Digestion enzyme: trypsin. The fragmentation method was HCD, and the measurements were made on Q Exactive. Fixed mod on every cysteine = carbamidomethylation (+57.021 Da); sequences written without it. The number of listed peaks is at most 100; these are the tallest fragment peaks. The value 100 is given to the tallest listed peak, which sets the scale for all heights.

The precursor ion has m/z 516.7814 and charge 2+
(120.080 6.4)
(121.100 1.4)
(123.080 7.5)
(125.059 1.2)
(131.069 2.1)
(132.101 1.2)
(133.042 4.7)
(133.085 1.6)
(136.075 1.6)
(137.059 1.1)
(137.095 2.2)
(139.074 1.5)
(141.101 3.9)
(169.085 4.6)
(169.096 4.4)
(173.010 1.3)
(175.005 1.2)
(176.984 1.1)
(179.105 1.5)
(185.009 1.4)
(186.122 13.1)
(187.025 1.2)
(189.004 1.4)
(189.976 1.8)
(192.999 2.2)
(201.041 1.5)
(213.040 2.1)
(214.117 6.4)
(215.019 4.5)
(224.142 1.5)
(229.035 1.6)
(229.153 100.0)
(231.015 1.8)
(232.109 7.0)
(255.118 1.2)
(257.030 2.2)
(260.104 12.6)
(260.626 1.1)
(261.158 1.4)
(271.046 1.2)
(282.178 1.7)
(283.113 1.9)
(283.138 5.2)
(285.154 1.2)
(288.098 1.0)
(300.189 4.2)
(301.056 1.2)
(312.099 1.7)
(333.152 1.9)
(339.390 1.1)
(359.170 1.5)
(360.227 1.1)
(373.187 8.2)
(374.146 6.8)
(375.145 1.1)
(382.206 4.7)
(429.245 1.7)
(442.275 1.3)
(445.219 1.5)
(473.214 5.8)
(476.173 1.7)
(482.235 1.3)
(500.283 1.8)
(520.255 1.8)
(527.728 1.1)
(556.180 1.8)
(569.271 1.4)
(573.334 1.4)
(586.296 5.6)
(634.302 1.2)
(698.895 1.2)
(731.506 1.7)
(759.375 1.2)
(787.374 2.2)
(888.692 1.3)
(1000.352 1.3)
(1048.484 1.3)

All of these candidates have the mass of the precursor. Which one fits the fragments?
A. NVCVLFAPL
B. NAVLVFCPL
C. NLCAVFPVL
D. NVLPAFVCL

A.

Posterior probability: 99%
Assigned peaks:
120.08	imm. F
132.10	y1
133.04	imm. C(cam)
141.10	int. AP-28
169.10	int. AP
186.12	a2
214.12	b2
229.15	y2
232.11	int. VC-28
260.10	int. VC
261.16	int. LF
282.18	y3-18
300.19	y3
359.17	int. VCV
360.23	int. VLF
373.19	int. CVL
374.15	b3
429.25	y4-18
445.22	a4
473.21	b4
520.26	int. CVLF
569.27	b5-17
586.30	b5
787.37	b7-17